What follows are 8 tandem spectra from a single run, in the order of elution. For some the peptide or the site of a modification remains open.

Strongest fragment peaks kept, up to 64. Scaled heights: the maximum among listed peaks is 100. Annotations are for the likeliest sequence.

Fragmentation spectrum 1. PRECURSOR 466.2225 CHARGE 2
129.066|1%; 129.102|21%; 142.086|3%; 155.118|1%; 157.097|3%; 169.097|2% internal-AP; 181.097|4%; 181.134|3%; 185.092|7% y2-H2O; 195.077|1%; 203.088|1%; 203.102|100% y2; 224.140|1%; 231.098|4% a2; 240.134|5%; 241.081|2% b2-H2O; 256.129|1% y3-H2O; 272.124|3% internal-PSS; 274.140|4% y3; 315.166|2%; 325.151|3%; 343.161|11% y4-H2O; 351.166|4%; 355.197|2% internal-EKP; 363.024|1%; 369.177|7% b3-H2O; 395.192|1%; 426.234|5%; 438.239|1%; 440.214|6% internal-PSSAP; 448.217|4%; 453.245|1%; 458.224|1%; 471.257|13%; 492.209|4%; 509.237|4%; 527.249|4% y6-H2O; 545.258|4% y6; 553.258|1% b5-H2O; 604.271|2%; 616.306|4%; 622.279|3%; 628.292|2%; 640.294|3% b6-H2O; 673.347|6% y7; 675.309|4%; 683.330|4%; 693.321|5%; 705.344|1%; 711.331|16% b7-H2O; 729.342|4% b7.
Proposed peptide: EEKPSSAPS
Estimated probability: 0.98
Calculated mass: 930.4294 Da
Species: Bos taurus
Measured neutral mass: 930.430 Da
Specificity: one end was not made by the enzyme
Order not fixed by the main ion series: P4-S6, P8-S9

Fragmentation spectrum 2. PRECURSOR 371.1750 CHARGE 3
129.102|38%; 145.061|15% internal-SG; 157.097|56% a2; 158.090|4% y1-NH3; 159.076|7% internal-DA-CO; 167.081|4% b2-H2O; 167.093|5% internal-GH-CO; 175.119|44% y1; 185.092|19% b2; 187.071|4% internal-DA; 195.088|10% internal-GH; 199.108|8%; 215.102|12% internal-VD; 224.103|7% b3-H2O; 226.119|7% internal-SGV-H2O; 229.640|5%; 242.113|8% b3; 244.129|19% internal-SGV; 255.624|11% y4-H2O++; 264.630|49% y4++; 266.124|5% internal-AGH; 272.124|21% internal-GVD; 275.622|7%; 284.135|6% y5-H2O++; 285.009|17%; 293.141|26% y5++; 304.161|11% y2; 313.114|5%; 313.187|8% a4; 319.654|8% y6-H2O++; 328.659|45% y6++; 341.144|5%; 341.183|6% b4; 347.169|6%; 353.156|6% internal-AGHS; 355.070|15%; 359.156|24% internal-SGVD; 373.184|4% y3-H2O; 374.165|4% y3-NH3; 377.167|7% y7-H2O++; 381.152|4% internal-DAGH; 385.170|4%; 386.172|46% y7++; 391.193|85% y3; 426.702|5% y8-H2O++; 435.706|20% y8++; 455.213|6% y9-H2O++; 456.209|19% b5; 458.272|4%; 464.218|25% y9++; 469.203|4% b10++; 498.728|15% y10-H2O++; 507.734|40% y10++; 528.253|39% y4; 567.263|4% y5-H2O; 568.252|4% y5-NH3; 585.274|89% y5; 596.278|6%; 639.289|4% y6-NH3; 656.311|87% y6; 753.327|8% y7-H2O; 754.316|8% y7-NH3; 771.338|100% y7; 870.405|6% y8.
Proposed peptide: PSGVDAGHSER
Estimated probability: 0.99
Calculated mass: 1110.5054 Da
Species: Bos taurus
Measured neutral mass: 1110.503 Da
Specificity: one end was not made by the enzyme
Order not fixed by the main ion series: none

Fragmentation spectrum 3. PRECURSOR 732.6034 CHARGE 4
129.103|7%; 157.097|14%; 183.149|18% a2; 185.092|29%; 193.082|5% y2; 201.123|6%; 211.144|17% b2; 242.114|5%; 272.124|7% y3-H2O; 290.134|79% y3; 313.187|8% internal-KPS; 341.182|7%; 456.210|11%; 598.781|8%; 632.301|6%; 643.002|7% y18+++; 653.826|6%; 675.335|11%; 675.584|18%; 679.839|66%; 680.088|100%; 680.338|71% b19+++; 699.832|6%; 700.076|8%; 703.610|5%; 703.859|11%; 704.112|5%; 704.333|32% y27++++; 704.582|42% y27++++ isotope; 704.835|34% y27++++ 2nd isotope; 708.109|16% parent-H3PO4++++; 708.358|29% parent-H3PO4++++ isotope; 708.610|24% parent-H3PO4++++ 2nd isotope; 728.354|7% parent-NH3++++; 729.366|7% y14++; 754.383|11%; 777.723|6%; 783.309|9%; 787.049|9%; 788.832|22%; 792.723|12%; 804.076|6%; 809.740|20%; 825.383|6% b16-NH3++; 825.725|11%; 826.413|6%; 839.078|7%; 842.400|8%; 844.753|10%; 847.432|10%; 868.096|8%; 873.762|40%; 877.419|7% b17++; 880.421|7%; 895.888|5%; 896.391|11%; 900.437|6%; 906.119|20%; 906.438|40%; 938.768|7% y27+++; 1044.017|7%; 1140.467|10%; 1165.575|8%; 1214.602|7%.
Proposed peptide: IPS(+79.97)GVDAGHSERAIPVSREEKPSSAPSS
Estimated probability: 0.55
Other possibilities: IPSGVDAGHS(+79.97)ERAIPVSREEKPSSAPSS [0.25]
Localization is not certain.
Measured neutral mass: 2926.384 Da

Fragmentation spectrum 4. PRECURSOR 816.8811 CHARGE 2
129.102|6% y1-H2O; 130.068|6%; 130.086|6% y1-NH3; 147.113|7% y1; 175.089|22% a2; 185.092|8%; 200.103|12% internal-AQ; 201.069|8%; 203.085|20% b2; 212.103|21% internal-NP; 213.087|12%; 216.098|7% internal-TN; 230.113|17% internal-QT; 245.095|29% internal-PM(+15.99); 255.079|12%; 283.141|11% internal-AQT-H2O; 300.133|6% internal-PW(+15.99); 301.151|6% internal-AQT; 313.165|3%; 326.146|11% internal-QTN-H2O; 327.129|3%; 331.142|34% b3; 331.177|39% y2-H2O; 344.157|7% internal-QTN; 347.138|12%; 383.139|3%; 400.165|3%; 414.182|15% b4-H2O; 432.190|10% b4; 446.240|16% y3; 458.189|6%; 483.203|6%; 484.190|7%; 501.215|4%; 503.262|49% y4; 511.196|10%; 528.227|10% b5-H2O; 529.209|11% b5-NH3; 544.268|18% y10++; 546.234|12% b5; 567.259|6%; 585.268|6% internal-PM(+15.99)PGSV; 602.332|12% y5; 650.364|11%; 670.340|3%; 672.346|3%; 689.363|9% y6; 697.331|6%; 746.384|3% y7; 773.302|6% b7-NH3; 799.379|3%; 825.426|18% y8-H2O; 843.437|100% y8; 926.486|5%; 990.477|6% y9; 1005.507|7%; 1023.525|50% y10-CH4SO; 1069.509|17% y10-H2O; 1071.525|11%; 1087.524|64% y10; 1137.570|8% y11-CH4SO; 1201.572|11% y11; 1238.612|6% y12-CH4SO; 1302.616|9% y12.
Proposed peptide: MAQTNPM(+15.99)PGSVGPW(+15.99)K
Estimated probability: 0.55
Other possibilities: MAQTNPM(+15.99)PGSVGP(+15.99)WK [0.15]
Localization is not certain.
Measured neutral mass: 1631.748 Da

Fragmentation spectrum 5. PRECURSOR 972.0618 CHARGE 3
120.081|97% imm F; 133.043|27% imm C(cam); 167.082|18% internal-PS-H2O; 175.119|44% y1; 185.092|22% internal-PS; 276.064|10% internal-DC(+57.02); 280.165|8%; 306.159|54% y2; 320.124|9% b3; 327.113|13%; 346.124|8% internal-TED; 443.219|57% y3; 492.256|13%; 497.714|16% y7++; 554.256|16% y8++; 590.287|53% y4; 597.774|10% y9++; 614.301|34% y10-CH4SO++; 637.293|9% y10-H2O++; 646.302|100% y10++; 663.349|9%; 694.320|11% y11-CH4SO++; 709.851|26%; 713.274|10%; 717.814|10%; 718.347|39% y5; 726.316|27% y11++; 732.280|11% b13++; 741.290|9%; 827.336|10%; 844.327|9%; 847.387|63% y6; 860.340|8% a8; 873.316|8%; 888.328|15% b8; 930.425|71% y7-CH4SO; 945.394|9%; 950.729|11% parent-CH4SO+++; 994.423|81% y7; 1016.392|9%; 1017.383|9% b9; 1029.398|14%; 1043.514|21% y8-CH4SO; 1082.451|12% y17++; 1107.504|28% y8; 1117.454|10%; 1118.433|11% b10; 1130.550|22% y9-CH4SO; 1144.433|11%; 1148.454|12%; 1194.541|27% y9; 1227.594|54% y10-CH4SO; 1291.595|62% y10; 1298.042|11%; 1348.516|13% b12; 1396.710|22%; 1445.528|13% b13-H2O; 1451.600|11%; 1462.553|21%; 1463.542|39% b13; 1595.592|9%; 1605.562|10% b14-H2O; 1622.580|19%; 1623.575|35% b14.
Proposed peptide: GDFN(+0.98)GQMHETTEDC(+57.02)PSIM(+15.99)EQFHMR
Estimated probability: 0.70
Other possibilities: GDFNGQMHETTEDC(+57.02)PSIM(+15.99)EQFHMR via the M+1 peak [0.15]
Deamidation and a 13C precursor both add about 1 Da.
Species: Bos taurus
Measured neutral mass: 2913.164 Da

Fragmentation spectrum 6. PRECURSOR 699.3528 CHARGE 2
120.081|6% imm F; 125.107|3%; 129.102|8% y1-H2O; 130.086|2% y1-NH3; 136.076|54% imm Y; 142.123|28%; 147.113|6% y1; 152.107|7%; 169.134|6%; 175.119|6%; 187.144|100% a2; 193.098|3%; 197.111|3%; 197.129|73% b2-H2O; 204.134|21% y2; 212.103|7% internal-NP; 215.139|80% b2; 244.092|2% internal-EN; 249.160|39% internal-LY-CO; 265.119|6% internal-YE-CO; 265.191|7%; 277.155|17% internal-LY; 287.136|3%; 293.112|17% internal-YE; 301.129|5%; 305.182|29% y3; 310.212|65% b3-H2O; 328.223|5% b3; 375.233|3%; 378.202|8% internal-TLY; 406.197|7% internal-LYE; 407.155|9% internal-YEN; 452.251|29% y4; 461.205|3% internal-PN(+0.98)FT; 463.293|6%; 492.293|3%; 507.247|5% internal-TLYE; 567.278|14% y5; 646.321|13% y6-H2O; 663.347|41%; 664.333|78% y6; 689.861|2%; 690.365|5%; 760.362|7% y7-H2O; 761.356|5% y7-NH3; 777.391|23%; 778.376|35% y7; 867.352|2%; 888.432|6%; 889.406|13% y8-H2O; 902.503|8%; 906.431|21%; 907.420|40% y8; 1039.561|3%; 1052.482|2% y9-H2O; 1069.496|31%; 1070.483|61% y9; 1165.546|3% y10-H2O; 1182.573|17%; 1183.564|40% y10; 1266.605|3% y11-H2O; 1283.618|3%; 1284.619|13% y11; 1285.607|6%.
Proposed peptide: ITLYENPN(+0.98)FTGK
Estimated probability: 0.85
Other possibilities: ITLYEN(+0.98)PNFTGK [0.10]
Localization is not certain.
Calculated mass: 1396.6874 Da
Species: Bos taurus
Measured neutral mass: 1396.691 Da
Order not fixed by the main ion series: none

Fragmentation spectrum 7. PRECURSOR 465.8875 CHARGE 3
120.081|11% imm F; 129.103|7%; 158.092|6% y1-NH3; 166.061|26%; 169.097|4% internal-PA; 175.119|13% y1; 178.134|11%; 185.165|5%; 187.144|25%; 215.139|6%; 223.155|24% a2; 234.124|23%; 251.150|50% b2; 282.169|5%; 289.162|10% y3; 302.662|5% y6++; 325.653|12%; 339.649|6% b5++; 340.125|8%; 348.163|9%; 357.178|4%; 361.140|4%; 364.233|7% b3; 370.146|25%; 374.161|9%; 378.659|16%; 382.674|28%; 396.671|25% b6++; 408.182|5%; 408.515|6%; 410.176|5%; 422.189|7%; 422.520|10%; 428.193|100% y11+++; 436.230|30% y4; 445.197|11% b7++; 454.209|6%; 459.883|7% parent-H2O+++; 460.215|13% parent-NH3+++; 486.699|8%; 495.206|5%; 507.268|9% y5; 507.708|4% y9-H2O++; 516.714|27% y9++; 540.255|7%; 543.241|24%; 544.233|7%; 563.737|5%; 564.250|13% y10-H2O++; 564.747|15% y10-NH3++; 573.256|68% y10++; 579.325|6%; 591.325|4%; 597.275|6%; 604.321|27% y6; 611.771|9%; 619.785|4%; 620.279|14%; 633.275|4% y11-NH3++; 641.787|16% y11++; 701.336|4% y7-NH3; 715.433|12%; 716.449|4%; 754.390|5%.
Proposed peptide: LHLFENPAFGGR + a calcium ion in place of two protons (+37.947 Da) (site open)
Estimated probability: 0.90
Species: Bos taurus
Measured neutral mass: 1394.641 Da

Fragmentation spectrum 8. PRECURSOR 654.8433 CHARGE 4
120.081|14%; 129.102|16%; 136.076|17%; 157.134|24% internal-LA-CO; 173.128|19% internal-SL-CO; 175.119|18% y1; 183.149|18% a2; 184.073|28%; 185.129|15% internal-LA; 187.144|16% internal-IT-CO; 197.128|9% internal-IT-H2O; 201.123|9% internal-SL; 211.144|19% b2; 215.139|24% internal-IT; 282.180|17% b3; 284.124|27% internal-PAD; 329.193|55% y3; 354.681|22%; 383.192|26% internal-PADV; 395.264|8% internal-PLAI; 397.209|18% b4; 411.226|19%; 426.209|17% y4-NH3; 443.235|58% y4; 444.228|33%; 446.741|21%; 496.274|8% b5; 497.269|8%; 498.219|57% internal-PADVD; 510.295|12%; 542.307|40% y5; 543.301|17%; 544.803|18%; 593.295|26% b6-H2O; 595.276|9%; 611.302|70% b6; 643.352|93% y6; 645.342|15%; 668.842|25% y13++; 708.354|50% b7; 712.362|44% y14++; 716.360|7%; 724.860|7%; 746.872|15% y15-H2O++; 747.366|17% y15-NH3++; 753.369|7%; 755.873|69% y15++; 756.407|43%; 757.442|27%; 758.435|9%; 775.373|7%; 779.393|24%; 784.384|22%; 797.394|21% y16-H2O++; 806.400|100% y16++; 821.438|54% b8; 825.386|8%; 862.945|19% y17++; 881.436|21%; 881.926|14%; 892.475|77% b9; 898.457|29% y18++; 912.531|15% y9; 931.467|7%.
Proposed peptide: IPADVDPLAITSSLSSDGVLTVNGPR with a sodium ion in place of a proton (+21.982 Da); the site is not settled
Estimated probability: 0.90
Species: Bos taurus
Measured neutral mass: 2615.344 Da

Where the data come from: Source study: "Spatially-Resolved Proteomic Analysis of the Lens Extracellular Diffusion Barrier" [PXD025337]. Sampled organism(s): Bos taurus. Sample details: material: lens cortex (laser capture microdissected). Protein cleavage by trypsin. Acquired on Q Exactive Plus with HCD.